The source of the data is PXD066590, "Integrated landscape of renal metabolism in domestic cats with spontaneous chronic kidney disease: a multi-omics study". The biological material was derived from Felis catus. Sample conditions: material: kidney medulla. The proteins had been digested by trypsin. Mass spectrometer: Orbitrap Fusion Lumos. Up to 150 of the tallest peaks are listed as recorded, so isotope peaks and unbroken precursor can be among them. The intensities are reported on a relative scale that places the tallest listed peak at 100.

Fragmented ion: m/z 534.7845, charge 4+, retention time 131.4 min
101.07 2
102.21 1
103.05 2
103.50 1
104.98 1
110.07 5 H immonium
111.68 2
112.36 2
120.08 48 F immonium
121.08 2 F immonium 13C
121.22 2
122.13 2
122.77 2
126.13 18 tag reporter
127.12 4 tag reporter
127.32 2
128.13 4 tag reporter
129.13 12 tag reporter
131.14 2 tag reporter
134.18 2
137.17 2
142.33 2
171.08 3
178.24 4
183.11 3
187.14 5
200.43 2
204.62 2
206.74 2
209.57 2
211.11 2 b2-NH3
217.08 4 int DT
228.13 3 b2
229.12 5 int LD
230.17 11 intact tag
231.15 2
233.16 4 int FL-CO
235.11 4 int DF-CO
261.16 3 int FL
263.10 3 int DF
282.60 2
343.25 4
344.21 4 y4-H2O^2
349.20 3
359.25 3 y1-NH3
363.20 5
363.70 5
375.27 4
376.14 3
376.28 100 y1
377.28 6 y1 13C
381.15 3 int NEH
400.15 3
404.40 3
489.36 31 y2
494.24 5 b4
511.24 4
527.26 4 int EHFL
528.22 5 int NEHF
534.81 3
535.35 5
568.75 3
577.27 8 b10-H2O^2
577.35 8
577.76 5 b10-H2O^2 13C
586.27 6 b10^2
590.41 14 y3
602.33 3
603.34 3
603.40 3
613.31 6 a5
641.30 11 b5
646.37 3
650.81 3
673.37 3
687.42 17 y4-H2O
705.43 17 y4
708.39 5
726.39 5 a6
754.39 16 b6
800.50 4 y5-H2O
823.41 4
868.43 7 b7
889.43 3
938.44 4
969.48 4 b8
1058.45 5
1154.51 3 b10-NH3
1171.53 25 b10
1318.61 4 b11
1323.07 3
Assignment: LNEHFLNTSDFLDTIK[+229.1629]
Probability correct: 0.99
Calculated mass: 2135.1102 Da | Matched intensity: 76% | Bonds covered: 12 of 15 | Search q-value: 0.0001 | From protein: Isocitrate dehydrogenase [NADP] (IDH2, A0ABI7YM89) | Location: 427-442 | Protein's organism: Felis catus | Observed mass: 2135.109 Da